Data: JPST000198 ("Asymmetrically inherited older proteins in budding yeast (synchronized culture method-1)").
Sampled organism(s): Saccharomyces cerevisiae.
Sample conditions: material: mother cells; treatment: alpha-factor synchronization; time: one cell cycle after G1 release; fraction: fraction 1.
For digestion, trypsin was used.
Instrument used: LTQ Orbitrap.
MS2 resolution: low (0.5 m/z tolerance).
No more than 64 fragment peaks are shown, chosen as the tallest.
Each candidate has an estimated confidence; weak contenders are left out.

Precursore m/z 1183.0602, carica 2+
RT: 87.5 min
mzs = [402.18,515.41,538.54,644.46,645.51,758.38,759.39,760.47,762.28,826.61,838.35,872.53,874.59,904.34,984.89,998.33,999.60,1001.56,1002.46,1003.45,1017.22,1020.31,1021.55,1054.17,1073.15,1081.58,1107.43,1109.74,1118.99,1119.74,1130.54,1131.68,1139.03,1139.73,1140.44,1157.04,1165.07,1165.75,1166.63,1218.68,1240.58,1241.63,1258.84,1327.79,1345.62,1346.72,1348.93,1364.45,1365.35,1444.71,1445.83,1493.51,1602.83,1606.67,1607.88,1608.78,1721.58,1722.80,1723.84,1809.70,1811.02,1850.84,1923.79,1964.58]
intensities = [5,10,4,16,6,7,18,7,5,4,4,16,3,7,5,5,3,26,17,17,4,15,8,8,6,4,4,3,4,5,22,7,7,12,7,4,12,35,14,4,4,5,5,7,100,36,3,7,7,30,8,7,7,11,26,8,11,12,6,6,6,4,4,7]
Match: LQEANSDYVSQEEIDELVQR
Assignment confidence: 0.99
Also possible: none close
PTMs: none | Precursor mass error: -1.0 ppm | Bonds covered: 13 of 19 | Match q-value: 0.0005 | Taxon: Saccharomyces cerevisiae | Measured neutral mass: 2364.106 Da
What each peak is: y3 (402.18) | y4 (515.41) | y5 (644.46) | y5 M+1 (645.51) | b7 (758.38) | y6 (759.39) | y6 M+1 (760.47) | y7 (872.53) | b8-NH3 (904.34) | y8 (1001.56) | b9-NH3 (1003.45) | b9 (1020.31) | b10 (1107.43) | y9 (1130.54) | y9 M+1 (1131.68) | b11-NH3 (1218.68) | y10-H2O (1240.58) | y10-NH3 (1241.63) | y11-H2O (1327.79) | y11 (1345.62) | y11 M+1 (1346.72) | b12 (1364.45) | b12 M+1 (1365.35) | y12 (1444.71) | y12 M+1 (1445.83) | b13 (1493.51) | b14 (1606.67) | y13 (1607.88) | y13 M+1 (1608.78) | b15 (1721.58) | y15 (1809.70) | b16 (1850.84) | y16 (1923.79)